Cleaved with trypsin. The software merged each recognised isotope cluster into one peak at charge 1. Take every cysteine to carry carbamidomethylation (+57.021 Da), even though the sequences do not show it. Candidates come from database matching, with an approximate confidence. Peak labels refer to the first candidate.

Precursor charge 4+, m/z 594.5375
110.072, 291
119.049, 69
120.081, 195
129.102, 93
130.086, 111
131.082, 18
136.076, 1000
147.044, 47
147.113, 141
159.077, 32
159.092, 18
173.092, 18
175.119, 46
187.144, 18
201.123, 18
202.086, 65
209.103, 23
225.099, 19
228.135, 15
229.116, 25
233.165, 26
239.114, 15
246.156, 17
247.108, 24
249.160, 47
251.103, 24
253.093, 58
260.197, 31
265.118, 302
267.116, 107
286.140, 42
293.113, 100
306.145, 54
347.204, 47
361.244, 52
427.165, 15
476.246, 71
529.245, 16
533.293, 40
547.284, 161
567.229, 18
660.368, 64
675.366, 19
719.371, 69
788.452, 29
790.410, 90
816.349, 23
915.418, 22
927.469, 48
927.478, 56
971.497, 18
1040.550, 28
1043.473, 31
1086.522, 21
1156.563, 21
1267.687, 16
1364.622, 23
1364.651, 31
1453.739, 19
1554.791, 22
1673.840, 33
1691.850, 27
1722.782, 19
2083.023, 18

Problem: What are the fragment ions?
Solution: 147.113 -> y1+ +K, 260.197 -> y2+ +L, 361.244 -> y3+ +T, 533.293 -> y5+ +GD, 719.371 -> y6+ +W, 790.410 -> y7+ +A, 927.469 -> y8+ +H, 1040.550 -> y9+ +L, 1267.687 -> y11+ +VQ, 1453.739 -> y13+ +AD, 1554.791 -> y14+ +T, 1691.850 -> y15+ +H, 2083.023 -> y18+ +YLD, 293.113 -> b2+ +YE, 529.245 -> b13+++, 129.102 -> y1-H2O+, 130.086 -> y1-NH3+, 1673.840 -> y15-H2O+, 265.118 -> a2+, 173.092 -> int TA, 201.123 -> int LD-CO, 209.103 -> int HA, 225.099 -> int DH-CO, 228.135 -> int VQ, 229.116 -> int LD, 239.114 -> int HT, 253.093 -> int DH, 286.140 -> int ADV, 110.072 -> imm. H, 136.076 -> imm. Y, 159.092 -> imm. W

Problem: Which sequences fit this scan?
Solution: YEYLDHTADVQLHAWGDTLK
Assignment confidence: confident, 99%